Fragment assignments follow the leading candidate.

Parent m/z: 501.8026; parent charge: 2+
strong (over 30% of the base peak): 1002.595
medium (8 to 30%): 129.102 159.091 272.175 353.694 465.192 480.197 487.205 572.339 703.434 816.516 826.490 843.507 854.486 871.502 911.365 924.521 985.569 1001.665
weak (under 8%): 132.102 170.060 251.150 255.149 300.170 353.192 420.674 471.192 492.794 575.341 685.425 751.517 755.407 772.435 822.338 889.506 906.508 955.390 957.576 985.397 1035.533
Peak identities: 132.102 = y(1), 159.091 = W immonium, 272.175 = a(2), 300.170 = b(2), 492.794 = p-H2O^2, 575.341 = y(5), 685.425 = y(6)-H2O, 703.434 = y(6), 755.407 = b(6)-NH3, 772.435 = b(6), 816.516 = y(7), 843.507 = a(7), 871.502 = b(7), 1002.595 = p
Proposed sequence: WLKKSEVL - very high
Bond coverage: 5 of 7 | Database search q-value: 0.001 | From protein: Inositol hexakisphosphate kinase 2 (IP6K2, Q9UHH9) | Observed mass: 1001.591 Da

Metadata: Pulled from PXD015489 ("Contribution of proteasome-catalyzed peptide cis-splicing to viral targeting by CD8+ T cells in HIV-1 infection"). Taxonomy: Homo sapiens. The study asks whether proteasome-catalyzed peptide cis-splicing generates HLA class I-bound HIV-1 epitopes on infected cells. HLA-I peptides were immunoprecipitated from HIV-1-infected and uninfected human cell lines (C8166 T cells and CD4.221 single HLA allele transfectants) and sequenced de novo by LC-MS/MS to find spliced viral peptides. The sample: strain: C8166; material: T cell line cells; treatment: uninfected; extract: HLA class I-bound peptides (W6/32 immunoprecipitation). Keep in mind that nobody digested this sample with a protease before measuring it. Which instrument? Orbitrap Fusion Lumos.